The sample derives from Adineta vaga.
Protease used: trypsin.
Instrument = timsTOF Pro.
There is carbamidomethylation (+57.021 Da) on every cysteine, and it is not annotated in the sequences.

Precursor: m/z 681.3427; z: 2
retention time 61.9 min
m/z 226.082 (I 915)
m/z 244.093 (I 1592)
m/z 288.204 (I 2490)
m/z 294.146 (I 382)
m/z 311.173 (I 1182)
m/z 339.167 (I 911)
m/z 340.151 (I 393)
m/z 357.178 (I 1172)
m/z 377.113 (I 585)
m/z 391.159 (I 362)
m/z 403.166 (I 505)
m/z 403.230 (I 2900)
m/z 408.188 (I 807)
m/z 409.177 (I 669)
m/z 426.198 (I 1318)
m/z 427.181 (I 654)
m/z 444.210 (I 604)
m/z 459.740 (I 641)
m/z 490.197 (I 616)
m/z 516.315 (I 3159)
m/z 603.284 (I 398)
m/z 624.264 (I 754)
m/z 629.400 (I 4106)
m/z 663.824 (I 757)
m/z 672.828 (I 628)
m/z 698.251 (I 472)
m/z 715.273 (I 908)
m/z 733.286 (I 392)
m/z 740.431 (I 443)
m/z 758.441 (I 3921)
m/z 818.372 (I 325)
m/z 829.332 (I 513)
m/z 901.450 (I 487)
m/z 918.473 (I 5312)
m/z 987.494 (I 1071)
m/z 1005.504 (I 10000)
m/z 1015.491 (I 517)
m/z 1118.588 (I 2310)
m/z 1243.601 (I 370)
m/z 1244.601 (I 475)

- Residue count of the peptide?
  It has 11 residues.

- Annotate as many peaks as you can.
  y2 at 288.204; y3 at 403.230; y4 at 516.315; y5 at 629.400; y6 at 758.441; y7 at 918.473; y7++ at 459.740; y8 at 1005.504; y9 at 1118.588; b2 at 244.093; b3 at 357.178; b4 at 444.210; b6 at 733.286; y6-H2O at 740.431; y7-NH3 at 901.450; y8-H2O at 987.494; b2-H2O at 226.082; b3-H2O at 339.167; b3-NH3 at 340.151; b4-H2O at 426.198; b4-NH3 at 427.181; b6-H2O at 715.273; p-NH3++ at 672.828; internal SCE at 377.113; internal CEL at 403.166; internal ISCE at 490.197

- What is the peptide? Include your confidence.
  ENISCELIDLR
Confidence: 0.99
Other contenders: -

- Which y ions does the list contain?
  y2, y3, y4, y5, y6, y7, y8 and y9.

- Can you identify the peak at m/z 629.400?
  The identity of the m/z 629.400 peak is y5: the last 5 residues (LIDLR), charge 1+.